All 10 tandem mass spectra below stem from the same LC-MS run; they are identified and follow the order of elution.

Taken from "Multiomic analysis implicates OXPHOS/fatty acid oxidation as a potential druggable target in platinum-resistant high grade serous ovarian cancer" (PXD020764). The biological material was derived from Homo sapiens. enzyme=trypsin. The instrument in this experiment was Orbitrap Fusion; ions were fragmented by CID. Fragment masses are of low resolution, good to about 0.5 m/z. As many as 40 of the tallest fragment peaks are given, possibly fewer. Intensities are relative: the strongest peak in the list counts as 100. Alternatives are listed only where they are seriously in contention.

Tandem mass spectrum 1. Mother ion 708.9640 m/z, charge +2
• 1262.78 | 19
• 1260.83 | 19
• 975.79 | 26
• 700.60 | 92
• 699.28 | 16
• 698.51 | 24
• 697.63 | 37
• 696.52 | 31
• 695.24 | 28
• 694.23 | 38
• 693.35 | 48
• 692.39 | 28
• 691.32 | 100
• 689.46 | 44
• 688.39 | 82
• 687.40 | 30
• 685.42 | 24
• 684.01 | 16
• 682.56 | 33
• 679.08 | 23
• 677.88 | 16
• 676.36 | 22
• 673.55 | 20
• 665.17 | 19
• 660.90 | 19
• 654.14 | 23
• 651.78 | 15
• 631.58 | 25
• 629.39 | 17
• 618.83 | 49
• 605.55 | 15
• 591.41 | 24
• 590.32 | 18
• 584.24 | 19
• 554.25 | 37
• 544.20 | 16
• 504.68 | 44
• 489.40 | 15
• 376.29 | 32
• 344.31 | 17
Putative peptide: [TMT6plex]-NVTLK[Acetyl]TIK[TMT6plex], probability 90%
Monoisotopic mass: 1415.9117 Da
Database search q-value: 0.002
Ion assignments:
* 344.31 = b1
* 376.29 = y1
* 489.40 = y2
* 544.20 = b3
* 590.32 = y3
* 629.39 = a4

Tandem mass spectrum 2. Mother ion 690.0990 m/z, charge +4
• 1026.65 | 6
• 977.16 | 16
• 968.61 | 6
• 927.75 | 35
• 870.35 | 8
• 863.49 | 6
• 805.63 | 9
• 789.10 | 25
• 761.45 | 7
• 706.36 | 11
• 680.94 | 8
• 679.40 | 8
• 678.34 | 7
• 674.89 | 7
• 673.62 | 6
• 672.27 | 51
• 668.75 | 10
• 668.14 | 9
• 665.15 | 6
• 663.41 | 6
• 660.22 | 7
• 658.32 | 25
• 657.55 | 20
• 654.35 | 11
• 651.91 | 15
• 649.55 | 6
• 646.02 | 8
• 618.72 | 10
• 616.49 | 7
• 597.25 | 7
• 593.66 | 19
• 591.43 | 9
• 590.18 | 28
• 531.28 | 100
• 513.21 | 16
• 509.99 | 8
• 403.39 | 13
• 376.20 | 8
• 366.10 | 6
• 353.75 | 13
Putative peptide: [TMT6plex]-HLILVVNYSC[Carbamidomethyl]PNHYEDYVHR, probability 90%
Monoisotopic mass: 2756.3696 Da
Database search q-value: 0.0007
Ion assignments:
* 353.75 = b4²⁺
* 403.39 = b5²⁺
* 509.99 = b7²⁺
* 618.72 = y14³⁺
* 651.91 = y15³⁺
* 672.27 = y5-NH3
* 789.10 = y12²⁺
* 805.63 = b5
* 870.35 = y13²⁺
* 927.75 = y14²⁺
* 977.16 = y15²⁺

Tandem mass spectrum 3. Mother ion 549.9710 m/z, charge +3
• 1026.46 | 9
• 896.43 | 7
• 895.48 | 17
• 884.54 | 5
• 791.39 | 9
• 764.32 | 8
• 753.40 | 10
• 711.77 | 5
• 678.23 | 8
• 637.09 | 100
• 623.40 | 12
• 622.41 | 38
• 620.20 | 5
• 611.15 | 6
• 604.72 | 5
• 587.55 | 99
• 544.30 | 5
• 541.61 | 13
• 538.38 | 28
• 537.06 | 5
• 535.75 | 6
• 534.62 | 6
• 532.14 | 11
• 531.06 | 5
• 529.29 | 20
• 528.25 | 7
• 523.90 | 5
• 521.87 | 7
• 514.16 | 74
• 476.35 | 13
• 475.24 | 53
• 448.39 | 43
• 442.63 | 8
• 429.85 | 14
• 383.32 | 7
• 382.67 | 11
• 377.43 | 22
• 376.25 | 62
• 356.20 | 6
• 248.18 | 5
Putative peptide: [TMT6plex]-SNYK[Acetyl]MMFVK[TMT6plex], probability 99%
Monoisotopic mass: 1646.8930 Da
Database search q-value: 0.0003
Ion assignments:
* 376.25 = y1
* 382.67 = b4²⁺
* 442.63 = y5²⁺
* 448.39 = b5²⁺
* 475.24 = y2
* 476.35 = y2 M+1
* 514.16 = b6²⁺
* 528.25 = y6²⁺
* 587.55 = b7²⁺
* 622.41 = y3
* 623.40 = y3 M+1
* 637.09 = b8²⁺
* 753.40 = y4
* 764.32 = b4
* 884.54 = y5
* 895.48 = b5
* 896.43 = b5 M+1
* 1026.46 = b6

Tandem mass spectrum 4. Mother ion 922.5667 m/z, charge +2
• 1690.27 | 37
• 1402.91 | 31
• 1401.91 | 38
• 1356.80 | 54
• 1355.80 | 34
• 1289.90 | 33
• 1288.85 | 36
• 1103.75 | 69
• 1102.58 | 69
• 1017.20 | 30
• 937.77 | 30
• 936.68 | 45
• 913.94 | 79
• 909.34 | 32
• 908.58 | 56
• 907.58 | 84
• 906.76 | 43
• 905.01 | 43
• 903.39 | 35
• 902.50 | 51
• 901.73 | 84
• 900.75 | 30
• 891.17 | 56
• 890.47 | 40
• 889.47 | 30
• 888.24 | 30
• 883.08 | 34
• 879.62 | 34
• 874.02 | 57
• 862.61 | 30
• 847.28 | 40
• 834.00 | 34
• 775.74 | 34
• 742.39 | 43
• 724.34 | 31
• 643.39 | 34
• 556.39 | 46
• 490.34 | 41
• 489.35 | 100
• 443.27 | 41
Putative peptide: [TMT6plex]-NVLSVGTAVK[Acetyl]DLK[TMT6plex], probability 99%
Monoisotopic mass: 1843.1184 Da
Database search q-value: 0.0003
Ion assignments:
* 443.27 = b2
* 489.35 = y2
* 490.34 = y2 M+1
* 556.39 = b3
* 643.39 = b4
* 742.39 = b5
* 913.94 = parent-H2O²⁺
* 1102.58 = y8
* 1288.85 = y10
* 1289.90 = y10 M+1
* 1355.80 = b11
* 1401.91 = y11
* 1402.91 = y11 M+1

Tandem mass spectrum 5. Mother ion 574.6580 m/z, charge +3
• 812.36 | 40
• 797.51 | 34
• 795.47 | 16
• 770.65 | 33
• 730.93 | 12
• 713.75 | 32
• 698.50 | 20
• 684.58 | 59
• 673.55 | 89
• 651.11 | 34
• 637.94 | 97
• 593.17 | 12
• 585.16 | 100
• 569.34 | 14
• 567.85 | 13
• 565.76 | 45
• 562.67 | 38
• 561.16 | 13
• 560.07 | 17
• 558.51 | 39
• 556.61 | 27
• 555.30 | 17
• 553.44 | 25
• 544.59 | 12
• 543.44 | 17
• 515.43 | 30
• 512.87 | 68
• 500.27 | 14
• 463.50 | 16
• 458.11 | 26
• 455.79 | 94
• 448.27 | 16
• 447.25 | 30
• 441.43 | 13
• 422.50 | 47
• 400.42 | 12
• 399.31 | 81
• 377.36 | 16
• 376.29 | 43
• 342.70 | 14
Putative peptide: [TMT6plex]-QAAAIILNIYC[Carbamidomethyl]SR, probability 99%
Monoisotopic mass: 1720.9497 Da
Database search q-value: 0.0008
Ion assignments:
* 399.31 = b6²⁺
* 422.50 = y3
* 455.79 = b7²⁺
* 463.50 = y7²⁺
* 500.27 = b3
* 512.87 = b8²⁺
* 543.44 = a4
* 553.44 = b4-H2O
* 585.16 = y4
* 651.11 = b10²⁺
* 684.58 = b5
* 698.50 = y5
* 730.93 = b11²⁺
* 797.51 = b6
* 812.36 = y6

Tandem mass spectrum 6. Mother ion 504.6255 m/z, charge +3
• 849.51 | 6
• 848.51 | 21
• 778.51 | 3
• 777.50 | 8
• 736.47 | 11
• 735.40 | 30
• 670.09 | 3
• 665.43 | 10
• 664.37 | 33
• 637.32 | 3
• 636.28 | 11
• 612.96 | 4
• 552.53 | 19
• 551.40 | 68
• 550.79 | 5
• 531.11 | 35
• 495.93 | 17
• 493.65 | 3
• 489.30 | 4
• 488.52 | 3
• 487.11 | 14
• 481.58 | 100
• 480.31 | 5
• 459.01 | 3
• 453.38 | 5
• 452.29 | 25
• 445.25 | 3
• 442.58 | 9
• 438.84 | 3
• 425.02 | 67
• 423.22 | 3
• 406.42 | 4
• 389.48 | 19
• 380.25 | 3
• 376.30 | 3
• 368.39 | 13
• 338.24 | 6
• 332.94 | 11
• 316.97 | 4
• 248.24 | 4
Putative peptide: [TMT6plex]-MGFAVLLVNYR, probability 99%
Monoisotopic mass: 1510.8533 Da
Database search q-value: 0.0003
Ion assignments:
* 332.94 = y5²⁺
* 338.24 = y2
* 368.39 = b5²⁺
* 389.48 = y6²⁺
* 425.02 = b6²⁺
* 438.84 = y7²⁺
* 452.29 = y3
* 453.38 = y3 M+1
* 481.58 = b7²⁺
* 531.11 = b8²⁺
* 551.40 = y4
* 552.53 = y4 M+1
* 636.28 = b4
* 637.32 = b4 M+1
* 664.37 = y5
* 665.43 = y5 M+1
* 735.40 = b5
* 736.47 = b5 M+1
* 777.50 = y6
* 778.51 = y6 M+1
* 848.51 = b6
* 849.51 = b6 M+1

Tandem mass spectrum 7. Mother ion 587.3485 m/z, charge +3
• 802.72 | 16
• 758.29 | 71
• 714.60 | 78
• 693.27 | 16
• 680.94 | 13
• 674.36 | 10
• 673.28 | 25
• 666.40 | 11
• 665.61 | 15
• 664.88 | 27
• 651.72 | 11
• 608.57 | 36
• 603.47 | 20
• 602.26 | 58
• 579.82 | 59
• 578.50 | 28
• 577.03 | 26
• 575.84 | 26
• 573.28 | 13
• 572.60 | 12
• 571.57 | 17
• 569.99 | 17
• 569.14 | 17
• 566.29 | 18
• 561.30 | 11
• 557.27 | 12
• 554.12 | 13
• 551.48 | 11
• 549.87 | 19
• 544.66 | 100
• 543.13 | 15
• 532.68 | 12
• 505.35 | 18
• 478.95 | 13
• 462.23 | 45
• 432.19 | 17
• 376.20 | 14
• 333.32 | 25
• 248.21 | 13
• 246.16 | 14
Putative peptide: [TMT6plex]-MGVITVSGLAGLVSAR, probability 90%
Monoisotopic mass: 1759.0229 Da
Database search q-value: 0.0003
Ion assignments:
* 246.16 = y2
* 432.19 = y4
* 478.95 = b8-H2O²⁺
* 544.66 = b9²⁺
* 579.82 = b10²⁺
* 602.26 = y6
* 608.57 = b11²⁺
* 664.88 = b12²⁺
* 673.28 = y7
* 674.36 = y7 M+1
* 714.60 = b13²⁺
* 758.29 = b14²⁺

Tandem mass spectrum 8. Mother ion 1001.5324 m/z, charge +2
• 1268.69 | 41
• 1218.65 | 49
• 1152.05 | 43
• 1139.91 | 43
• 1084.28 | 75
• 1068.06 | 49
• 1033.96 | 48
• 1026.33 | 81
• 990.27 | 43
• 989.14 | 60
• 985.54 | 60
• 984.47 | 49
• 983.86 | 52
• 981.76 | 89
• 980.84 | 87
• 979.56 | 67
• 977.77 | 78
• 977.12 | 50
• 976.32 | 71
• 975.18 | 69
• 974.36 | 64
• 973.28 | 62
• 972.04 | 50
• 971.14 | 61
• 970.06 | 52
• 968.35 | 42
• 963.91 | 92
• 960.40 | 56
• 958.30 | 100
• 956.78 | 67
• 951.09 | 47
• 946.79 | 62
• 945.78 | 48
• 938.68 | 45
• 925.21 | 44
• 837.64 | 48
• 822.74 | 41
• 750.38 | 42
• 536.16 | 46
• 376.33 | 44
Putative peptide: [TMT6plex]-NYSWMDIITIC[Carbamidomethyl]K[TMT6plex], probability 90%
Monoisotopic mass: 2001.0469 Da
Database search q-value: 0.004
Ion assignments:
* 376.33 = y1
* 536.16 = y2
* 750.38 = y4
* 976.32 = y6
* 977.12 = y6 M+1
* 1026.33 = b6

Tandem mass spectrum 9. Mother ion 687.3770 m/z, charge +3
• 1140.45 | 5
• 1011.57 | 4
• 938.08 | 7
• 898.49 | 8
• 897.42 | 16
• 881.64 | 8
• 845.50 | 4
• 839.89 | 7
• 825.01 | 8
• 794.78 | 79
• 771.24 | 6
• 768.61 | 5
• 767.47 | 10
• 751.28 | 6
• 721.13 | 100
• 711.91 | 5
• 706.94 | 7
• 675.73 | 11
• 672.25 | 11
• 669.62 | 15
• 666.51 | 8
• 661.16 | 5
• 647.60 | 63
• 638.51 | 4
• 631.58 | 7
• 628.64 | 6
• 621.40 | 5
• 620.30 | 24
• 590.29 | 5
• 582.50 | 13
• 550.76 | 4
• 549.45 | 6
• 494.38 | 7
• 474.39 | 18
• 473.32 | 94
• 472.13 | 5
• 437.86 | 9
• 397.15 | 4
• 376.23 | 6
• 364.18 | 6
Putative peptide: [TMT6plex]-LEYDFPEK[Acetyl]FFPK[TMT6plex], probability 99%
Monoisotopic mass: 2059.1072 Da
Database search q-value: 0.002
Ion assignments:
* 376.23 = y1
* 437.86 = y8³⁺
* 472.13 = b2
* 473.32 = y2
* 474.39 = y2 M+1
* 582.50 = y7²⁺
* 620.30 = y3
* 621.40 = y3 M+1
* 647.60 = b8²⁺
* 711.91 = b9-H2O²⁺
* 721.13 = b9²⁺
* 767.47 = y4
* 768.61 = y4 M+1
* 794.78 = y10²⁺ or b10²⁺
* 897.42 = b5
* 898.49 = b5 M+1

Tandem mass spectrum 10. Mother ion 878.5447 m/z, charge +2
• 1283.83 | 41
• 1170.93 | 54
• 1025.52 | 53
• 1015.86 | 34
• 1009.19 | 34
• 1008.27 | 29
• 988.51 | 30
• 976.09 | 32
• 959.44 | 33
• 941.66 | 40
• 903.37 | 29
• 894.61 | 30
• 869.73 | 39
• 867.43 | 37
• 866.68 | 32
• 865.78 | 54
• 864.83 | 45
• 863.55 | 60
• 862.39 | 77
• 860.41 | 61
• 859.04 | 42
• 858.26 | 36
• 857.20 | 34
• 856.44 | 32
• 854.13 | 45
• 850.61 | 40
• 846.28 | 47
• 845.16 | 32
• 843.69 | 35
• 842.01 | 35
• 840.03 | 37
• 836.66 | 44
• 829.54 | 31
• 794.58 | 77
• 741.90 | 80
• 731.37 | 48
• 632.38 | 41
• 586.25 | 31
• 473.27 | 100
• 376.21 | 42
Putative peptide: [TMT6plex]-AFIAVYYLLPK[TMT6plex], probability 99%
Monoisotopic mass: 1755.0741 Da
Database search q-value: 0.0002
Ion assignments:
* 376.21 = y1
* 473.27 = y2
* 586.25 = y3
* 632.38 = b4
* 731.37 = b5
* 862.39 = y5
* 869.73 = parent-H2O²⁺
* 894.61 = b6
* 1025.52 = y6
* 1283.83 = b9